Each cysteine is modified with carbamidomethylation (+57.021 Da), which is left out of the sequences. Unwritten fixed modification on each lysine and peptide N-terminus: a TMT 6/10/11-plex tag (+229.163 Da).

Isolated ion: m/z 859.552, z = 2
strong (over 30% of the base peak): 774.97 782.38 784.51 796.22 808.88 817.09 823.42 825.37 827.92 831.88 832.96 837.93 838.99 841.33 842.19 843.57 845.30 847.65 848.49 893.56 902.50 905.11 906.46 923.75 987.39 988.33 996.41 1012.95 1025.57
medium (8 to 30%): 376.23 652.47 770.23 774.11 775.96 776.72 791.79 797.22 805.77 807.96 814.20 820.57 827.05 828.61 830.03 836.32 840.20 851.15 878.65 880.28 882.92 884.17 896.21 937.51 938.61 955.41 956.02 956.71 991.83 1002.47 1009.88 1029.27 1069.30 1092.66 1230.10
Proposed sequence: QIQLLLQYLK (0.90)
Molecular formula: C76[13C]8H142N16[15N]2O19
Monoisotopic mass: 1717.0908 Da
Intensity explained: 8%
Protein: Integrator complex subunit 7 (INTS7, Q9NVH2)
Residues: 252-261
Neutral mass: 1717.089 Da
Residues the ladder does not order: Q1-L5, Y8-L9
Peak assignments: {"b5": 825.37, "y5": 893.56, "y3": 652.47, "y1": 376.23, "b6": 938.61}

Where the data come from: Sample species: Homo sapiens. Sample conditions: material: cells; health: high grade serous ovarian cancer; extract: acetyl-lysine peptide enrichment (acetylome); multiplexed conditions: cell line pairs (platinum-sensitive and resistant), carboplatin 8 h, 24 h or vehicle, plus bridge channel. The peptides come from proteins digested with trypsin. Acquisition details: instrument Orbitrap Fusion, fragmentation CID. Fragments were measured at unit resolution, so match them within 0.5 m/z.